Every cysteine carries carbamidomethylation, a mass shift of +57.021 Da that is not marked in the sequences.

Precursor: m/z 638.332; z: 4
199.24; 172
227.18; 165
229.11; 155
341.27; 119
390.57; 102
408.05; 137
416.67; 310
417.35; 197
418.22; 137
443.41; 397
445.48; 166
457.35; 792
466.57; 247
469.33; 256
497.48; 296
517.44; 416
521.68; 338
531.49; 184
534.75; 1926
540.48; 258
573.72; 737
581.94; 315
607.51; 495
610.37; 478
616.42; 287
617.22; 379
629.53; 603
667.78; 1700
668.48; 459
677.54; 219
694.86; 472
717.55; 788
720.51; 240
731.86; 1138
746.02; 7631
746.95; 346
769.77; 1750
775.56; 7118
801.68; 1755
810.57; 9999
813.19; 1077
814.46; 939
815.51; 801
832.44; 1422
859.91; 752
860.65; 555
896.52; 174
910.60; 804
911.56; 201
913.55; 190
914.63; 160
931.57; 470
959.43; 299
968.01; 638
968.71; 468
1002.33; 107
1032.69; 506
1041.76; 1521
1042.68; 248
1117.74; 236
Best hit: LLNQFDTVEGVYEHLDEISGK(+8)K(+8) (confidence 0.99)
Elemental formula: C101[13C]12H176N24[15N]4O38 | Explained intensity: 75% | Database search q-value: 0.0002 | Species: Staphylococcus aureus | Neutral mass: 2549.299 Da | Residues the ladder does not order: N3-Q4, Y12-D16, E17-K22
Explained peaks: b2+ at 227.18; b4+ at 469.33; y14-H2O+++ at 534.75; b5+ at 616.42; y11++ at 667.78; y6+ at 677.54; y12++ at 717.55; y13++ at 746.02; y20-H2O+++ or y20-NH3+++ at 769.77; y20+++ at 775.56; y14-H2O++ at 801.68; y14++ at 810.57; y21+++ at 813.19; b7-H2O+ or b14-H2O++ at 814.46; b7+ at 832.44; y15++ at 859.91; y16++ at 910.60; b8+ at 931.57; y17++ at 968.01; y18++ at 1041.76; b10+ at 1117.74

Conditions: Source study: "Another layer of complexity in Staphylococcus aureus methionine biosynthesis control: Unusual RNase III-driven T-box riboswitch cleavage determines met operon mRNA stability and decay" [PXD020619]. Sample source (organism): Staphylococcus aureus subsp. aureus str. Newman. The sample: strain: Newman; material: cells; medium: chemically defined medium without methionine; treatment: methionine addition after methionine deprivation; dose: 10 mM methionine. Digested with trypsin. Expect fragment mass errors of up to 0.5 m/z.